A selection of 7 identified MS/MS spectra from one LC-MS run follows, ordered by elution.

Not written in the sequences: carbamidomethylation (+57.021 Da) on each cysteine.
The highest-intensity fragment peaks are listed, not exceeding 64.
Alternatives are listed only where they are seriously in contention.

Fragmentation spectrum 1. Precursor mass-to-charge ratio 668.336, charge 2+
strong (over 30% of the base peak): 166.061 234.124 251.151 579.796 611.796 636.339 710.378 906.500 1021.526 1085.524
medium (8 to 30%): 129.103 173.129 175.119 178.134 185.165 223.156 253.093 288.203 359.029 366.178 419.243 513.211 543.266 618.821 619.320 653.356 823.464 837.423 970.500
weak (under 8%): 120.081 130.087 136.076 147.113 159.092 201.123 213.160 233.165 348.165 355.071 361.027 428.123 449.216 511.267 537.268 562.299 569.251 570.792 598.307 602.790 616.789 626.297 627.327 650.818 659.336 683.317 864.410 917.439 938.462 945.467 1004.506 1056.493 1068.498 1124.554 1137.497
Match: LHDM(ox)LGPHMLR - high, 99%
Modified residues: oxidation on M4
Chemical formula: C57H94N18O15S2
Bonds covered: 9 of 10
Precursor neutral mass: 1334.657 Da
Order not fixed by the main ion series: P7-H8
Fragment assignments: {"251.151": "b2", "1021.526": "y9-CH4SO", "611.796": "y10^2", "710.378": "y6", "1085.524": "y9", "579.796": "y10-CH4SO^2", "636.339": "prec-CH4SO^2", "906.500": "y8-CH4SO", "653.356": "y5", "366.178": "b3", "823.464": "y7", "223.156": "a2", "175.119": "y1", "970.500": "y8", "253.093": "int(HD)", "619.320": "b6-CH4SO", "513.211": "b4", "288.203": "y2", "543.266": "y9^2", "419.243": "y3", "626.297": "b5", "348.165": "b3-H2O", "659.336": "prec-H2O^2", "449.216": "b4-CH4SO", "598.307": "a5", "683.317": "b6", "602.790": "y10-H2O^2", "562.299": "b5-CH4SO", "511.267": "y9-CH4SO^2", "917.439": "b8", "1068.498": "y9-NH3"}

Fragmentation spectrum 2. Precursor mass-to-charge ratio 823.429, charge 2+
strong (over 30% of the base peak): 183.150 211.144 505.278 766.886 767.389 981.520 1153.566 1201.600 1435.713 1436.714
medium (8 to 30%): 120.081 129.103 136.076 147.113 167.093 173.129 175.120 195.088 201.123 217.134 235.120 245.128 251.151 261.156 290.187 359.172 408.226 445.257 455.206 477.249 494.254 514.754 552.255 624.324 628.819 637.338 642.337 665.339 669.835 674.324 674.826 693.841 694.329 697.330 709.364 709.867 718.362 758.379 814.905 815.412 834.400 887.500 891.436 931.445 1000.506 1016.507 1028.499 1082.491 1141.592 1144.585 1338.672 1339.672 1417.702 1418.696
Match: LPPHGYPLEHPFNK - high, 99%
Modified residues: none
Chemical formula: C79H112N20O19
Bonds covered: 11 of 13
Precursor neutral mass: 1644.843 Da
Order not fixed by the main ion series: P7-E9
Fragment assignments: {"767.389": "y13^2 iso1", "766.886": "y13^2", "505.278": "y4", "1436.714": "y12 iso1", "1435.713": "y12", "183.150": "a2", "981.520": "y8", "211.144": "b2", "1201.600": "y10", "669.835": "y11^2", "235.120": "int(PH)", "665.339": "b6", "261.156": "y2", "129.103": "y1-H2O", "718.362": "y12^2", "167.093": "int(HG-CO)", "1141.592": "b10", "758.379": "y13-NH3^2", "642.337": "y5", "552.255": "int(PPHGY)", "1339.672": "y11 iso1", "1338.672": "y11", "290.187": "b3-H2O", "709.867": "y12-H2O^2 iso1", "1144.585": "y9", "136.076": "imm(Y)", "1418.696": "y12-NH3", "359.172": "int(PFN)", "709.364": "y12-H2O^2", "195.088": "int(HG)", "147.113": "y1", "408.226": "y3", "217.134": "int(PF-CO)", "445.257": "b4", "455.206": "int(PHGY)", "245.128": "int(PF)", "120.081": "imm(F)", "477.249": "int(PLEH)", "1417.702": "y12-H2O"}

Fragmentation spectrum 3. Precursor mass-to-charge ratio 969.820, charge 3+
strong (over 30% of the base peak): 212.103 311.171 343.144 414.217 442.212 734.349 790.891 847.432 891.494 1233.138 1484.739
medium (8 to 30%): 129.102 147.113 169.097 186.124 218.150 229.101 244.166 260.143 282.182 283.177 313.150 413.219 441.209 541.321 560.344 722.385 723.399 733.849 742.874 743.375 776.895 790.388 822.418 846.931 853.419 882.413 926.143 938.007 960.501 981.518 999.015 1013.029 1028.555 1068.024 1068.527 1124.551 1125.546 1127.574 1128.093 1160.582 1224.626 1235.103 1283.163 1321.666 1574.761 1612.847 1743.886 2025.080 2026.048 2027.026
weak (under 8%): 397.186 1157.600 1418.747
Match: MPNVPNTQPAIMKPTEEHPAYTQIAK selected as M+1 - fairly high, 90%
Modified residues: none
Chemical formula: C128H204N34O39S2
Bonds covered: 15 of 25
Precursor neutral mass: 2906.438 Da (M+1 peak)
Order not fixed by the main ion series: M1-P2, P5-N6, T7-Q8, P9-I11, P14-E16, P19-A20, T22-I24
Fragment assignments: {"1233.138": "y22^2", "343.144": "b3", "414.217": "a4", "442.212": "b4", "891.494": "y8", "311.171": "int(PNV)", "1484.739": "y13", "212.103": "int(PN)", "129.102": "y1-H2O", "1013.029": "y18^2", "441.209": "int(PNTQ)", "229.101": "b2", "1224.626": "y22-NH3^2", "743.375": "y13^2 iso1", "742.874": "y13^2", "882.413": "b8", "1028.555": "y9", "723.399": "y6", "260.143": "int(MK)", "282.182": "int(PAI)", "541.321": "int(PAIMK)", "1743.886": "y15", "1612.847": "y14", "1127.574": "y20^2", "218.150": "y2", "169.097": "int(PA)", "560.344": "y5", "313.150": "int(PNT)", "413.219": "int(PAIM)", "147.113": "y1", "1157.600": "y10"}

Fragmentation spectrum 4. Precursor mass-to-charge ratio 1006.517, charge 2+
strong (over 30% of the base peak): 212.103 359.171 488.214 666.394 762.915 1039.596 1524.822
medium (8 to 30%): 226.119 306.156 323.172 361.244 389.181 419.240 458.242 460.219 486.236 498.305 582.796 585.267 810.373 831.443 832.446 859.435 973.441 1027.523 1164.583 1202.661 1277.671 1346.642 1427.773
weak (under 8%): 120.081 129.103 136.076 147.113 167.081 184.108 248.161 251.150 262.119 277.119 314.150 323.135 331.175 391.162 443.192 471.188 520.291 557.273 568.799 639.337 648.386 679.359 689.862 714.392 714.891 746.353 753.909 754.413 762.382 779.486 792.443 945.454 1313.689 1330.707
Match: PNFEPPQYPYIPAHITK - high, 99%
Modified residues: none
Chemical formula: C97H138N22O25
Bonds covered: 12 of 16
Precursor neutral mass: 2011.019 Da
Order not fixed by the main ion series: P1-N2, P9-I11, P12-A13
Fragment assignments: {"762.915": "y13^2", "1524.822": "y13", "666.394": "y6", "212.103": "b2", "1039.596": "y9", "359.171": "b3", "488.214": "b4", "1427.773": "y12", "486.236": "int(PPQY)", "973.441": "b8", "460.219": "a4", "1202.661": "y10", "585.267": "b5", "419.240": "int(IPAH)", "323.172": "int(PPQ)", "306.156": "int(PAH)", "361.244": "y3", "498.305": "y4", "810.373": "b7", "1346.642": "b11", "226.119": "int(PQ)", "389.181": "int(PQY)", "1313.689": "y11-NH3", "248.161": "y2", "746.353": "int(PPQYPY)", "471.188": "b4-NH3", "648.386": "y6-H2O", "391.162": "int(NFE)", "129.103": "y1-H2O", "120.081": "imm(F)", "184.108": "a2", "251.150": "int(HI)", "754.413": "y13-H2O^2 iso1", "520.291": "int(PAHIT)", "762.382": "int(PQYPYI)", "277.119": "int(FE)", "714.891": "y12^2 iso1", "679.359": "int(PYIPAH)", "262.119": "int(NF)", "1330.707": "y11", "557.273": "a5", "147.113": "y1", "714.392": "y12^2", "753.909": "y13-H2O^2", "331.175": "a3", "136.076": "imm(Y)"}

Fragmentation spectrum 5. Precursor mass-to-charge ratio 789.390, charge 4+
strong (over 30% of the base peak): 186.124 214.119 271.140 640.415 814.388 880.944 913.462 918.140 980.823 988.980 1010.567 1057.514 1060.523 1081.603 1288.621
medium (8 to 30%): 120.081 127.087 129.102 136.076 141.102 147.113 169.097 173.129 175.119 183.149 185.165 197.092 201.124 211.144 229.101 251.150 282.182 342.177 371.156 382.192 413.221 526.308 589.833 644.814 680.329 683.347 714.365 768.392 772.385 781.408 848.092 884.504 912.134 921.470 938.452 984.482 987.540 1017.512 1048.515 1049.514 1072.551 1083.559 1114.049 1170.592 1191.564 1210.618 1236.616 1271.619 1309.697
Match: NVGMPIAMLLHTDGAHERPGGDATVTISHR selected as M+1 - fairly high, 90%
Modified residues: none
Chemical formula: C133H217N43O42S2
Bonds covered: 15 of 29
Precursor neutral mass: 3153.531 Da (M+1 peak)
Order not fixed by the main ion series: N1-V2, P5-I6, G14-R18, P19-G20, G21-D22, A23-H29
Fragment assignments: {"186.124": "a2", "214.119": "b2", "918.140": "y26^3", "271.140": "b3", "880.944": "y17^2", "1057.514": "y20^2", "980.823": "y28^3", "988.980": "y19^2", "814.388": "b8", "1114.049": "y21^2", "175.119": "y1", "683.347": "b7", "938.452": "y18^2", "282.182": "int(PIA)", "413.221": "int(MPIA)", "183.149": "int(PI-CO)", "1170.592": "y22^2", "1049.514": "b20^2", "884.504": "y8", "526.308": "int(PIAML)", "173.129": "int(TV-CO)", "211.144": "int(PI)", "848.092": "y24^3", "251.150": "int(LH)", "229.101": "int(MP)", "1048.515": "y20-H2O^2", "1271.619": "y24^2", "201.124": "int(TV)", "1210.618": "y12", "197.092": "b2-NH3"}

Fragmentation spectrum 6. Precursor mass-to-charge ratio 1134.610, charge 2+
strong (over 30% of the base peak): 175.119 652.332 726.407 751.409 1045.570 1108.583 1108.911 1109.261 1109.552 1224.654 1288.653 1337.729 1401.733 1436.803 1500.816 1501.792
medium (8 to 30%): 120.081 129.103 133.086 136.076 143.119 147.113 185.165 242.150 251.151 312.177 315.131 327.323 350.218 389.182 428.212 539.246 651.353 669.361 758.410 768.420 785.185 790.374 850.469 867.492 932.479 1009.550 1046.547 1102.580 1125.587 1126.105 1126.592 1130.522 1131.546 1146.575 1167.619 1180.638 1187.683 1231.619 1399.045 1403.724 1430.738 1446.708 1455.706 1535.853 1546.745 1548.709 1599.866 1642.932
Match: QLAENLVVIGGTSM(ox)LPGFLHR - fairly high, 90%
Modified residues: oxidation on M14
Chemical formula: C101H166N28O29S
Bonds covered: 9 of 20
Precursor neutral mass: 2267.205 Da
Order not fixed by the main ion series: Q1-L2, A3-L6, G11-L15, P16-L19
Fragment assignments: {"652.332": "b6-NH3", "1288.653": "y12", "1224.654": "y12-CH4SO", "726.407": "y6", "1401.733": "y13", "175.119": "y1", "1436.803": "y14-CH4SO", "1500.816": "y14", "1337.729": "y13-CH4SO", "751.409": "b7-NH3", "242.150": "b2", "1231.619": "y11", "120.081": "imm(F)", "768.420": "b7", "539.246": "b5-NH3", "1126.105": "prec-NH3^2", "1599.866": "y15", "315.131": "int(AEN)", "850.469": "b8-NH3", "651.353": "b6-H2O", "669.361": "b6", "312.177": "y2", "867.492": "b8", "1125.587": "prec-H2O^2", "251.151": "int(LH)", "428.212": "int(LAEN)"}

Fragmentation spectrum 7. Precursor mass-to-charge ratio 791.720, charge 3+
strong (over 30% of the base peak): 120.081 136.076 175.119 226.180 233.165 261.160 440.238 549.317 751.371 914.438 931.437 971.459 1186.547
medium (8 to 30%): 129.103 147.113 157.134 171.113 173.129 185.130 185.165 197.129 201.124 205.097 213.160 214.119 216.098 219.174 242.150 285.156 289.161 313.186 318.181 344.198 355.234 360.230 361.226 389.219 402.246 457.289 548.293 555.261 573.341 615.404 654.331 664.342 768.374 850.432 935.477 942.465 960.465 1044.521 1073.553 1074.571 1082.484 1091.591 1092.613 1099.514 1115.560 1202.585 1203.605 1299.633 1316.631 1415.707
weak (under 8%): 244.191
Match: FLVLDEADGLLSQGYSDFINR selected as M+1 - fairly high, 90%
Modified residues: none
Chemical formula: C107H162N26O35
Bonds covered: 14 of 20
Precursor neutral mass: 2372.138 Da (M+1 peak)
Order not fixed by the main ion series: F1-L2, L4-G9
Fragment assignments: {"971.459": "y8", "751.371": "y6", "120.081": "imm(F)", "261.160": "b2", "549.317": "y4", "1186.547": "y10", "233.165": "a2", "136.076": "imm(Y)", "914.438": "y7", "175.119": "y1", "960.465": "b9", "664.342": "y5", "289.161": "y2", "1099.514": "y9", "360.230": "b3", "1073.553": "b10", "216.098": "int(SQ)", "1299.633": "y11", "402.246": "y3", "201.124": "int(LS)", "185.165": "int(LV-CO)", "1082.484": "y9-NH3", "173.129": "int(LS-CO)", "942.465": "b9-H2O", "213.160": "int(LV)", "171.113": "int(GL)"}

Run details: organism=Homo sapiens. Recorded for this sample: run type: fraction series; strain: HEK293; material: cells; dose: 250 µg peptide; fraction: 06. Enzymatic digestion was performed using trypsin. The data were collected using HCD fragmentation.